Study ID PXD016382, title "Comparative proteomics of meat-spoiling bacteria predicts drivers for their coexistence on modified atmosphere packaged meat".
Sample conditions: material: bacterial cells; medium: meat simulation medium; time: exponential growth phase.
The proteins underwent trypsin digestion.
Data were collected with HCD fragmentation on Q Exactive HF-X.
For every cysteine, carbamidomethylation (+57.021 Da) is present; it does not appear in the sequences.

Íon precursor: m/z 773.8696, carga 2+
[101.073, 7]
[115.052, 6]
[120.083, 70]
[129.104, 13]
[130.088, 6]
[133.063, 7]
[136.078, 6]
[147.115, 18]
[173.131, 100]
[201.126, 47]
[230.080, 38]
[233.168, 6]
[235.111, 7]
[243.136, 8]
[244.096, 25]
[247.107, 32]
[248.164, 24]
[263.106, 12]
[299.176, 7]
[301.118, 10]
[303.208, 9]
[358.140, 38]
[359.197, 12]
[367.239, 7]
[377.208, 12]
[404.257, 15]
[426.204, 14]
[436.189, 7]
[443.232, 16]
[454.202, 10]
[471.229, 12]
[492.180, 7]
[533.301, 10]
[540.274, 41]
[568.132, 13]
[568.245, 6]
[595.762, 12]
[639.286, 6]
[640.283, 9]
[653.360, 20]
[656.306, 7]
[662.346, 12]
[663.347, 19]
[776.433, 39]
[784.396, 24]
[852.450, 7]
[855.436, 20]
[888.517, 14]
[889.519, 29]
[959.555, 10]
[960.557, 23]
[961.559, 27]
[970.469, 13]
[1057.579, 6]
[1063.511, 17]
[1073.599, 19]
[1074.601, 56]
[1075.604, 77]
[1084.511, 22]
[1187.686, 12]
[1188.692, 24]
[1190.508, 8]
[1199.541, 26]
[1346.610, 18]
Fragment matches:
| m/z | ion |
|---|---|
| 147.115 | y(1) +K |
| 248.164 | y(2) +T |
| 377.208 | y(3) +E |
| 540.274 | y(4) +Y |
| 653.360 | y(5) +I |
| 784.396 | y(6) +M |
| 855.436 | y(7) +A |
| 970.469 | y(8) +D |
| 1084.511 | y(9) +N |
| 1199.541 | y(10) +D |
| 1346.610 | y(11) +F |
| 201.126 | b(2) +SL |
| 129.104 | y(1)-H2O |
| 130.088 | y(1)-NH3 |
| 359.197 | y(3)-H2O |
| 173.131 | a(2) |
| 301.118 | int NDA |
| 492.180 | int FDND |
| 120.083 | immonium F |
| 136.078 | immonium Y |
First choice: SLFDNDAMIYETK (very high)
Theoretical neutral mass: 1545.7021 Da | Explained intensity: 41% | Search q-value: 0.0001
Likely also present: GGDQINAIIEETGVK/2 at m/z 772.41, with b(2) 115.052, b(3) 230.080, y(3) 303.208, b(4) 358.140, y(4) 404.257, b(5) 471.229, y(5) 533.301, b(7) 656.306, y(6) 662.346, y(8) 888.517, y(9) 959.555, y(10) 1073.599